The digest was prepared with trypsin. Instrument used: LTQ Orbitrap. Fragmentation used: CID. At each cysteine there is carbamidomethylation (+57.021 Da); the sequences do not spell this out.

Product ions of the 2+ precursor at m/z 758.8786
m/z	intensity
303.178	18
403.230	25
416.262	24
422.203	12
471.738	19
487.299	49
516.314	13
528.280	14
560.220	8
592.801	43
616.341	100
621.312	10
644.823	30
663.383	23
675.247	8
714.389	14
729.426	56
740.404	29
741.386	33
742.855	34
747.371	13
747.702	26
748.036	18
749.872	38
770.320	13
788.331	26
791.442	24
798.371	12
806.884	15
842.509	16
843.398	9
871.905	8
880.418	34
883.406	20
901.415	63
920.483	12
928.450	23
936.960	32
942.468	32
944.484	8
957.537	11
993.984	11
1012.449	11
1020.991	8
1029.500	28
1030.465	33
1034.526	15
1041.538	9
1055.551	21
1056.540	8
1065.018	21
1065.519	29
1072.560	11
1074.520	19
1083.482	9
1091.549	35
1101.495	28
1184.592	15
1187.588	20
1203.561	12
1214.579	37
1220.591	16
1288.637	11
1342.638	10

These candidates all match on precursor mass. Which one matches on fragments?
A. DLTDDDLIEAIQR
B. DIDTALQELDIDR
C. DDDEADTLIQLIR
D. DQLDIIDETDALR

The answer is A, DLTDDDLIEAIQR. Ion types: b and y; matched: 19 for A, 5 for B, 1 for C and 1 for D.

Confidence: high
Peaks accounted for: 303.178 [y2]; 416.262 [y3]; 487.299 [y4]; 616.341 [y5]; 729.426 [y6]; 842.509 [y7]; 957.537 [y8]; 1072.560 [y9]; 1187.588 [y10]; 1288.637 [y11]; 644.823 [y11++]; 560.220 [b5]; 675.247 [b6]; 788.331 [b7]; 901.415 [b8]; 1030.465 [b9]; 1101.495 [b10]; 1214.579 [b11]; 1342.638 [b12]; 770.320 [b7-H2O]; 883.406 [b8-H2O]; 1012.449 [b9-H2O]; 1083.482 [b10-H2O]; 749.872 [prec-H2O++]